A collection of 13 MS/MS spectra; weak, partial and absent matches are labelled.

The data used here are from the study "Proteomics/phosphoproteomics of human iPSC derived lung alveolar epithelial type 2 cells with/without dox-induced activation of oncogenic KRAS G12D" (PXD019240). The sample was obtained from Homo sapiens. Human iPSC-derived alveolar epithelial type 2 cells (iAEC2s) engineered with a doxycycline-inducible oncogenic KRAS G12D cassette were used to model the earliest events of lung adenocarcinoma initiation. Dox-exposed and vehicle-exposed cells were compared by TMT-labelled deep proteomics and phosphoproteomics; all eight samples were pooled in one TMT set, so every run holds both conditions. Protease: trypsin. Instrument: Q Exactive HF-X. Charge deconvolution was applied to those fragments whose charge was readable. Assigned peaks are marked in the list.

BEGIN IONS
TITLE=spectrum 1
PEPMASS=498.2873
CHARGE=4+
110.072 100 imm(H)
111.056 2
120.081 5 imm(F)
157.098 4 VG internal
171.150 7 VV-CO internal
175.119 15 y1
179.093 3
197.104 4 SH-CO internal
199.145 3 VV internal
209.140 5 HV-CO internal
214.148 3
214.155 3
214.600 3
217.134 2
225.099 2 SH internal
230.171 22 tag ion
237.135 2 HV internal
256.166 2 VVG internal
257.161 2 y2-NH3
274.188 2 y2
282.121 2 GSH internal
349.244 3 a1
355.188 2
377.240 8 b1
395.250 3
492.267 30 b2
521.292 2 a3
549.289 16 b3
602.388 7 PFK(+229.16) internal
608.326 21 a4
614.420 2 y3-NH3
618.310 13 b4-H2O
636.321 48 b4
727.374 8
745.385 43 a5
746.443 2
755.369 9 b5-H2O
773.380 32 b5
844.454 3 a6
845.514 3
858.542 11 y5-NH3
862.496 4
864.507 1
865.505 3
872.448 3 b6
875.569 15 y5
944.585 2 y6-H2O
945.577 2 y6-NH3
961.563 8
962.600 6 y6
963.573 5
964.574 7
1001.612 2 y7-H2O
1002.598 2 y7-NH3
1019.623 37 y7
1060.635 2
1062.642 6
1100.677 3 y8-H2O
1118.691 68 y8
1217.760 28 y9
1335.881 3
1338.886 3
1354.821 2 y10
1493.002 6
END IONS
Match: (+229.16)-FN(+0.98)GSHVVGSPFK(+229.16)VR
Conf.: almost certain, 99%
Mods: a TMT 6/10/11-plex tag on the N-terminus, deamidation on N2 and a TMT 6/10/11-plex tag on K12
Molecular formula: C86[13C]8H146N22[15N]2O23
Precursor error: -0.0 ppm
Intensity explained: 88%
Cleavages seen: 11 of 13

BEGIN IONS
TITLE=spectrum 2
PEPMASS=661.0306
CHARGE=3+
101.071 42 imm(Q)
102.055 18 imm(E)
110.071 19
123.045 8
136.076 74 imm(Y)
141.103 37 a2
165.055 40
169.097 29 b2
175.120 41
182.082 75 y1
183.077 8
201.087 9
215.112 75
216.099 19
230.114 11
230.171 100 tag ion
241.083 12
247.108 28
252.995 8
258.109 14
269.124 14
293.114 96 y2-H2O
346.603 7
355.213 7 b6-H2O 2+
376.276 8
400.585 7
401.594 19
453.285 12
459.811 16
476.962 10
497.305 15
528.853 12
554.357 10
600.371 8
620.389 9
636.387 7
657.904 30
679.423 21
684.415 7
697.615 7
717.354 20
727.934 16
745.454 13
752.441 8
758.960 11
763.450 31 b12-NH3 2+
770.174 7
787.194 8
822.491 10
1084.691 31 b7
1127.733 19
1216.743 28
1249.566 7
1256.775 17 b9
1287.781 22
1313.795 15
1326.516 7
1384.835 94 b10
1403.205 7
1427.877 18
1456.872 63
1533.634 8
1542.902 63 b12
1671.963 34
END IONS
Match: APSGGK(+229.16)K(+229.16)ATQASQEY
Conf.: more likely than not, 70%

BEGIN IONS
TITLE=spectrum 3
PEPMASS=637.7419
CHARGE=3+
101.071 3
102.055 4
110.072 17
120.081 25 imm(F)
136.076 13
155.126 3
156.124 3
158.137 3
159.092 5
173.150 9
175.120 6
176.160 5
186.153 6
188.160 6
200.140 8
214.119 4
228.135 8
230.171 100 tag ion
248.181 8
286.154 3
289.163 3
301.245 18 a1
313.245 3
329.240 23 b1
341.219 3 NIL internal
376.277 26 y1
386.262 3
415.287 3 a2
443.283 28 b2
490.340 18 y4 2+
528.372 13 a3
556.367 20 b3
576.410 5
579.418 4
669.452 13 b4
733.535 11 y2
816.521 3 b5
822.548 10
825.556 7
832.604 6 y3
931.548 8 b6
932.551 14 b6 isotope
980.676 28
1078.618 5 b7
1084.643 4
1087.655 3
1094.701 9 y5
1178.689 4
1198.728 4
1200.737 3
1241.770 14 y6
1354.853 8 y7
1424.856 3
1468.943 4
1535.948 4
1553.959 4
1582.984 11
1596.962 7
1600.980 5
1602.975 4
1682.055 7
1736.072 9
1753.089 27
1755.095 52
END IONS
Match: (+229.16)-VNILFDFVK(+229.16)K(+229.16) as its M+1 isotope
Conf.: almost certain, 99%
Mods: a TMT 6/10/11-plex tag on the N-terminus, a TMT 6/10/11-plex tag on K9 and a TMT 6/10/11-plex tag on K10
Molecular formula: C84[13C]12H155N16[15N]3O20
Intensity explained: 53%
Cleavages seen: 9 of 9

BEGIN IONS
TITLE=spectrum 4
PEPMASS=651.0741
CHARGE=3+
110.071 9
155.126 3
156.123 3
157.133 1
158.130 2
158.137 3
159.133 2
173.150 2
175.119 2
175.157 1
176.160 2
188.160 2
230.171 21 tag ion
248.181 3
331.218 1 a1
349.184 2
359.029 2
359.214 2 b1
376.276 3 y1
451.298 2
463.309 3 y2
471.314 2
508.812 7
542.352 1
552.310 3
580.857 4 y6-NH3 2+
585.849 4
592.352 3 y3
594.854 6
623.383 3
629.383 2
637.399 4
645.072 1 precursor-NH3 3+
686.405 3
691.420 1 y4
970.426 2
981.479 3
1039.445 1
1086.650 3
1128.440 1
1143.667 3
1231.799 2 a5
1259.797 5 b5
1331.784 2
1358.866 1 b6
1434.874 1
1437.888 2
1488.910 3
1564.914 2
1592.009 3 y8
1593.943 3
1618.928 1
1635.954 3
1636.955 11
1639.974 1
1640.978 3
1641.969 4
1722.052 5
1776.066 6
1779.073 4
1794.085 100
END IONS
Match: (+229.16)-EGK(+229.16)K(+229.16)EVESK(+229.16) as its M+1 isotope
Conf.: more likely than not, 80%

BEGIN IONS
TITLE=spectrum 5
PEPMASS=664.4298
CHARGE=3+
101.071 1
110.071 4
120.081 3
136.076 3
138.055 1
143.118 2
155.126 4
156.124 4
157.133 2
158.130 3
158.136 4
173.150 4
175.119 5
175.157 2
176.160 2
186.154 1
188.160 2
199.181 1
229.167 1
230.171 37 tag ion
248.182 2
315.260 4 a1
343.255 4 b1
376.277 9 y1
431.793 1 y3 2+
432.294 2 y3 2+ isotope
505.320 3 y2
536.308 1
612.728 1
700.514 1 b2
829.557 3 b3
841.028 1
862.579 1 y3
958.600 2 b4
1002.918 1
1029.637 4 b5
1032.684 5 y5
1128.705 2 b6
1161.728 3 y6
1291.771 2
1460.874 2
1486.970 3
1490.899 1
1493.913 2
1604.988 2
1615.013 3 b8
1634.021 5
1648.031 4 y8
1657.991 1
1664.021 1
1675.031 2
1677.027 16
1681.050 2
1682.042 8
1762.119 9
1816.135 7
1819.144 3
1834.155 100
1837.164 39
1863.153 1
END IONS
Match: (+229.16)-IK(+229.16)EEAVK(+229.16)EK(+229.16) as its M+1 isotope
Conf.: highly likely, 90%
Mods: a TMT 6/10/11-plex tag on the N-terminus, a TMT 6/10/11-plex tag on K2, a TMT 6/10/11-plex tag on K7 and a TMT 6/10/11-plex tag on K9
Molecular formula: C79[13C]16H164N16[15N]4O24
Intensity explained: 25%
Cleavages seen: 8 of 8

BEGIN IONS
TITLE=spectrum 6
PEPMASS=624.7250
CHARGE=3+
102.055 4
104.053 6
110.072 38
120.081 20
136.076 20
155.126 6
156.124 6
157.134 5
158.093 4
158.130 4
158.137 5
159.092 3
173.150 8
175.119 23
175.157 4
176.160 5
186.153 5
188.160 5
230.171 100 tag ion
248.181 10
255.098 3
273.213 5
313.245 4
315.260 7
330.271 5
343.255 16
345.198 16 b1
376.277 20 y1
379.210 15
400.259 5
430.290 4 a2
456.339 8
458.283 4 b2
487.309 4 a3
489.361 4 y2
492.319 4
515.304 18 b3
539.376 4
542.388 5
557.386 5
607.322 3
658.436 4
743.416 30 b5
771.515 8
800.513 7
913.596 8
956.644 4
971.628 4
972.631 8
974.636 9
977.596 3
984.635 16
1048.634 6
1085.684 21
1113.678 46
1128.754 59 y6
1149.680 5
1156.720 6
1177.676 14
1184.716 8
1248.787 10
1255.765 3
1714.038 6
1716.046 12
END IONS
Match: (+229.16)-DLGLDPGK(+229.16)QIK(+229.16) as its M+1 isotope
Conf.: almost certain, 99%
Mods: a TMT 6/10/11-plex tag on the N-terminus, a TMT 6/10/11-plex tag on K8 and a TMT 6/10/11-plex tag on K11
Molecular formula: C76[13C]12H150N17[15N]3O23
Intensity explained: 35%
Cleavages seen: 6 of 10

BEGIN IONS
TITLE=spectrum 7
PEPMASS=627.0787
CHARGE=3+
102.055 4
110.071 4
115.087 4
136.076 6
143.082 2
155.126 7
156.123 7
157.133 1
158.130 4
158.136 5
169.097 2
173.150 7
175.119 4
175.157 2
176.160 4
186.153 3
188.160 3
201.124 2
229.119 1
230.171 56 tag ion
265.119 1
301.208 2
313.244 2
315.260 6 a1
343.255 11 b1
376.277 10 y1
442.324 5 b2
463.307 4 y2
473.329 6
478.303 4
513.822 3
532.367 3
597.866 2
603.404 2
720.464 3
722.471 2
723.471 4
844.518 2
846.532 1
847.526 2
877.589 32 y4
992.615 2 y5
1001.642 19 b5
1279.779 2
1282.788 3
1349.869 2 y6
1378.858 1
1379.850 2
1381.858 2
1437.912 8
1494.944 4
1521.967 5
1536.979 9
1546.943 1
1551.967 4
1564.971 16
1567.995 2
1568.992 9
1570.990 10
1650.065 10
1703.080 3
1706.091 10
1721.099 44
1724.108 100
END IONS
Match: (+229.16)-LVSK(+229.16)DGK(+229.16)SK(+229.16) as its M+1 isotope
Conf.: almost certain, 99%
Mods: a TMT 6/10/11-plex tag on the N-terminus, a TMT 6/10/11-plex tag on K4, a TMT 6/10/11-plex tag on K7 and a TMT 6/10/11-plex tag on K9
Molecular formula: C73[13C]16H156N16[15N]4O22
Intensity explained: 29%
Cleavages seen: 7 of 8

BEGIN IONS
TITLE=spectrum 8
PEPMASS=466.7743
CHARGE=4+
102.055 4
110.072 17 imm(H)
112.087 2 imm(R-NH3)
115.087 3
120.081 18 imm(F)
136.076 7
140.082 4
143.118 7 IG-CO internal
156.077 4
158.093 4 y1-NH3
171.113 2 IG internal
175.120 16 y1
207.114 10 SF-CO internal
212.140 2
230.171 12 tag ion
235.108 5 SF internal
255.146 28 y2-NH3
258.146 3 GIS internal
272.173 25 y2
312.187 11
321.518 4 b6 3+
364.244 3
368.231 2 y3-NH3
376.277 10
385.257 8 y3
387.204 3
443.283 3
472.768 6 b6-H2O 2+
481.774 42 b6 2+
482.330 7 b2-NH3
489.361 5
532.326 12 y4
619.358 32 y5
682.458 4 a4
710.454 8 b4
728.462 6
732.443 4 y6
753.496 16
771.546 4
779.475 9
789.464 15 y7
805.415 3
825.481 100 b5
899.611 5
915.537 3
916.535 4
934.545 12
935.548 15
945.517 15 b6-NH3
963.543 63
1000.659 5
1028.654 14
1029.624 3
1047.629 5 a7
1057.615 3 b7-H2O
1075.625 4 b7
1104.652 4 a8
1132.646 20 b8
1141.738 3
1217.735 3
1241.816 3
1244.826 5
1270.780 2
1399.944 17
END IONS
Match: (+229.16)-RLPNN(+0.98)HIGISFIPR
Conf.: highly likely, 90%
Not ruled out: (+229.16)-RLPN(+0.98)NHIGISFIPR, less likely, 5%
Same sequence; the site is what is uncertain.
Mods: a TMT 6/10/11-plex tag on the N-terminus and deamidation on N5
Molecular formula: C82[13C]4H139N24[15N]O21
Precursor error: -0.1 ppm
Intensity explained: 64%
Cleavages seen: 10 of 13

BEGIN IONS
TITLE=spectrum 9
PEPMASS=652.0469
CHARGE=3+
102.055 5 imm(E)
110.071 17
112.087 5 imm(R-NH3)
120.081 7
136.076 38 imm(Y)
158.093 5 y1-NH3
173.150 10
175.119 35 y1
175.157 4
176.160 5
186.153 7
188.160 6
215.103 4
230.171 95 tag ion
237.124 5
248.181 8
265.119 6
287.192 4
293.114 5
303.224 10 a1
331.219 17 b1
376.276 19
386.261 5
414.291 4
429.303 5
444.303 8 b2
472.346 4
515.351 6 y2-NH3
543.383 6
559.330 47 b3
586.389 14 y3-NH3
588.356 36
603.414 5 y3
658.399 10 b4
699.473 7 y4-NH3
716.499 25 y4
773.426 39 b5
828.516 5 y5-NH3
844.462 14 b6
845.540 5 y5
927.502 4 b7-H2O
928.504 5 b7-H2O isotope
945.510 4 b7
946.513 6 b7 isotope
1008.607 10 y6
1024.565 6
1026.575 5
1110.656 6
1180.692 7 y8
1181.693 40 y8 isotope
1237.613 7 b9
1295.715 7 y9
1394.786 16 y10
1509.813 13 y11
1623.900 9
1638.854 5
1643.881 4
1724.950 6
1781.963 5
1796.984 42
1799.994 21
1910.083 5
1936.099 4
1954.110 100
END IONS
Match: (+229.16)-TLDVDATYEIAK(+229.16)R as its M+1 isotope
Conf.: highly likely, 90%
Mods: a TMT 6/10/11-plex tag on the N-terminus and a TMT 6/10/11-plex tag on K12
Molecular formula: C81[13C]8H147N19[15N]2O27
Intensity explained: 57%
Cleavages seen: 11 of 12

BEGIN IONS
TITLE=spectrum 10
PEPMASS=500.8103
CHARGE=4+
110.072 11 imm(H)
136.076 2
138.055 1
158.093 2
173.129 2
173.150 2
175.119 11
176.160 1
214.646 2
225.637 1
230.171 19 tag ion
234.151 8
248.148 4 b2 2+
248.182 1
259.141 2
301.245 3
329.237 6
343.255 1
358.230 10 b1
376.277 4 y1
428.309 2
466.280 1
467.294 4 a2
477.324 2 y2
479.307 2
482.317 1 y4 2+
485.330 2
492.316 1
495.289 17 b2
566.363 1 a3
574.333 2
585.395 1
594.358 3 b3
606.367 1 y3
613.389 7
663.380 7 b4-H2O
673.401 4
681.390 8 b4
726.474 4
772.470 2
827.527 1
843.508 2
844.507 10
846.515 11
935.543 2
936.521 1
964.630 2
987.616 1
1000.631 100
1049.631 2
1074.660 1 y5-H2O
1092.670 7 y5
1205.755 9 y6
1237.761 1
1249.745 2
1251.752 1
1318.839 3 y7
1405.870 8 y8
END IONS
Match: (+229.16)-QHVSIIEK(+229.16)ETK(+229.16) as its M+1 isotope
Conf.: almost certain, 99%
Mods: a TMT 6/10/11-plex tag on the N-terminus, a TMT 6/10/11-plex tag on K8 and a TMT 6/10/11-plex tag on K11
Molecular formula: C81[13C]12H158N19[15N]3O25
Intensity explained: 37%
Cleavages seen: 10 of 10

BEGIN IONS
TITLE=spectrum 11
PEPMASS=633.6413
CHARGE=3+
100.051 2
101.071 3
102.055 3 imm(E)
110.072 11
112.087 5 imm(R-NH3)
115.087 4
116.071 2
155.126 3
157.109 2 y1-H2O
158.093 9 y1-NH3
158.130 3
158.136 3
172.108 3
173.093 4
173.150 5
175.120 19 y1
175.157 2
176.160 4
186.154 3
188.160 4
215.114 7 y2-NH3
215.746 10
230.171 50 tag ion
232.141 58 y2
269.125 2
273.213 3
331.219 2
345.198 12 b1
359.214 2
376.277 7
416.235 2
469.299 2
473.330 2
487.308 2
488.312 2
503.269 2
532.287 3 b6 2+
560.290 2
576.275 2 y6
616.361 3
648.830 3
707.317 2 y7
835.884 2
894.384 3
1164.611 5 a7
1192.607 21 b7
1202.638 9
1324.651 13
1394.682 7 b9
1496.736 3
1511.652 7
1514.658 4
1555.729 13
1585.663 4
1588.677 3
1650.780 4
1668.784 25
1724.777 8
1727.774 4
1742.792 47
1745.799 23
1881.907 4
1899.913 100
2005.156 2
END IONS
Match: (+229.16)-DSC(+57.02)GK(+229.16)GEMATGN(+0.98)GR
Conf.: almost certain, 99%
Mods: a TMT 6/10/11-plex tag on the N-terminus, carbamidomethylation on C3, a TMT 6/10/11-plex tag on K5 and deamidation on N12
Molecular formula: C69[13C]8H129N21[15N]2O28S2
Precursor error: -0.4 ppm
Intensity explained: 35%
Cleavages seen: 7 of 13

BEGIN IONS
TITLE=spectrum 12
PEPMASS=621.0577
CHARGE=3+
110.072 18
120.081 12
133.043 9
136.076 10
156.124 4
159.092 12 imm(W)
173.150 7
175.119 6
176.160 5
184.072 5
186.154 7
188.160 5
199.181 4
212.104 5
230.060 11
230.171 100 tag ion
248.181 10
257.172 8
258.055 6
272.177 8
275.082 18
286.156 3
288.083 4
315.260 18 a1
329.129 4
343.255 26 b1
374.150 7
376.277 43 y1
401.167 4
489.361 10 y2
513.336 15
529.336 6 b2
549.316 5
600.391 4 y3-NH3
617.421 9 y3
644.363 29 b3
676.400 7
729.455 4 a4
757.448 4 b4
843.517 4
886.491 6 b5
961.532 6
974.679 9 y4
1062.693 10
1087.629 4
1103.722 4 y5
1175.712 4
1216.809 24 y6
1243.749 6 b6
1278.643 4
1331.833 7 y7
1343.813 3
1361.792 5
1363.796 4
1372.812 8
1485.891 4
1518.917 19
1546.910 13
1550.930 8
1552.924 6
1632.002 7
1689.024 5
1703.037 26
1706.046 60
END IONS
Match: (+229.16)-LWDLEK(+229.16)QIK(+229.16) as its M+1 isotope
Conf.: almost certain, 99%
Mods: a TMT 6/10/11-plex tag on the N-terminus, a TMT 6/10/11-plex tag on K6 and a TMT 6/10/11-plex tag on K9
Molecular formula: C79[13C]12H149N16[15N]3O21
Intensity explained: 44%
Cleavages seen: 8 of 8

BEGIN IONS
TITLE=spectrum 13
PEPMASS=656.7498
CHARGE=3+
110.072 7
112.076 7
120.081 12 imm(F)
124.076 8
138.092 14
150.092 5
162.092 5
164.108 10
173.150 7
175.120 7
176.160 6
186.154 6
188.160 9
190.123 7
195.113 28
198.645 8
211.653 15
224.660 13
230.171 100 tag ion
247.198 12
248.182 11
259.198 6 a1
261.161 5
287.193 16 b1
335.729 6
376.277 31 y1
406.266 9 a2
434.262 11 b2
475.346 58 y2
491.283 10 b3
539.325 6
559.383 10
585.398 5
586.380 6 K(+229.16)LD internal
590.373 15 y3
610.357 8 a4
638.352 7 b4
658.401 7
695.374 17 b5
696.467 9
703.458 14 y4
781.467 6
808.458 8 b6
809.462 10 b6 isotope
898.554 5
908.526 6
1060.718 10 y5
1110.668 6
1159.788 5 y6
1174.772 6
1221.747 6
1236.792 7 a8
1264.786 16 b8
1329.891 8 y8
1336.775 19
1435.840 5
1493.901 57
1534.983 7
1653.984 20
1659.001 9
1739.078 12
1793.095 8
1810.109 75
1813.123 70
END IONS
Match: (+229.16)-GFGFGLVK(+229.16)LDVK(+229.16) as its M+1 isotope
Conf.: almost certain, 99%
Mods: a TMT 6/10/11-plex tag on the N-terminus, a TMT 6/10/11-plex tag on K8 and a TMT 6/10/11-plex tag on K12
Molecular formula: C86[13C]12H158N17[15N]3O21
Intensity explained: 41%
Cleavages seen: 11 of 11